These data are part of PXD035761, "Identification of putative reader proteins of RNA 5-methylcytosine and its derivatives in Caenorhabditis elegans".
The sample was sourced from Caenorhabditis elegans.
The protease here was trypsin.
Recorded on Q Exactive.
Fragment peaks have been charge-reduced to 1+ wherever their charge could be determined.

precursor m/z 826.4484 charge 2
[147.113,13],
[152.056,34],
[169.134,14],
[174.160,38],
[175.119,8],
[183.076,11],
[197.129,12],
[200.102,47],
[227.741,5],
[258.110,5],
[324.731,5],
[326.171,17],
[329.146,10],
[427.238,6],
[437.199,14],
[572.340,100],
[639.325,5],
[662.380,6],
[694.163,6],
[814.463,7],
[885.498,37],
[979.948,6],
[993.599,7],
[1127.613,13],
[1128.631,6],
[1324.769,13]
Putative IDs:
  AQEPVEIAEIPTNLK (very high, 99%)
PTMs: none
Calculated monoisotopic mass: 1650.8829 Da
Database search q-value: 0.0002
Measured neutral mass: 1650.882 Da
Residues whose order the peaks leave open: A1-Q2, P4-V5, E6-I7, E9-I10, P11-L14
Fragment matches: 572.340: y5+, 200.102: b2+, 885.498: y8+, 326.171: internal EPV, 169.134: internal PV-CO, 147.113: y1+, 1127.613: y10+, 197.129: internal PV, 183.076: b2-NH3+, 329.146: b3+, 814.463: y7+, 662.380: y12++, 258.110: internal QE